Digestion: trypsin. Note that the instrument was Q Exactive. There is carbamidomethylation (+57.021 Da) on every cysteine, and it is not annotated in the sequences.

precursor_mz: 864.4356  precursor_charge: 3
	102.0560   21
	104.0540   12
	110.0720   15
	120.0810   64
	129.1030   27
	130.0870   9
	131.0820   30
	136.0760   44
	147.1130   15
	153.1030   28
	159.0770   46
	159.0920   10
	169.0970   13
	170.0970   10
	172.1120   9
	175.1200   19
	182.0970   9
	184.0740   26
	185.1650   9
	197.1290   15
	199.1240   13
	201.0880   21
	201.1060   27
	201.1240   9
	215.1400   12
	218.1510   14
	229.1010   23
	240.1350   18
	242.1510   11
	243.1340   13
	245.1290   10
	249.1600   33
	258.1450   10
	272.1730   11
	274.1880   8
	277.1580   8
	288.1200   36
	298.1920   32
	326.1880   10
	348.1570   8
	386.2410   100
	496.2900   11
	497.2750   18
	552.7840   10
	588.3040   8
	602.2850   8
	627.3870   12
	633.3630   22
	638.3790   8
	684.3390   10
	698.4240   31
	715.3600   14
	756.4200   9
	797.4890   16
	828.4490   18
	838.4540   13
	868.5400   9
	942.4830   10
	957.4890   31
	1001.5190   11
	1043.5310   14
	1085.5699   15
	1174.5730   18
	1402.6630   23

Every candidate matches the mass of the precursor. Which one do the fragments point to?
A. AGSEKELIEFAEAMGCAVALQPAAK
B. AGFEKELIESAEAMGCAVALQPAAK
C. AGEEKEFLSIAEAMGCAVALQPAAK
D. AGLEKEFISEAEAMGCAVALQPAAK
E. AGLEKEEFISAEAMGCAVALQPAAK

AGSEKELIEFAEAMGCAVALQPAAK, candidate A. How many b and y ions match? 14 for A, 10 for B, 10 for C, 11 for D and 11 for E.

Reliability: 99%
Matched peaks: 386.2410 = y4, 120.0810 = imm. F, 957.4890 = b9, 698.4240 = y7, 129.1030 = y1-H2O, 102.0560 = imm. E, 240.1350 = int(PAA), 828.4490 = b8, 497.2750 = y5-NH3, 797.4890 = y8, 147.1130 = y1, 1085.5699 = y11, 218.1510 = y2, 715.3600 = b7, 627.3870 = y6, 104.0540 = imm. M, 242.1510 = int(AVA), 552.7840 = b10(2+), 868.5400 = y9, 130.0870 = y1-NH3, 201.1240 = y2-NH3, 348.1570 = int(EFA), 588.3040 = b11(2+), 602.2850 = b6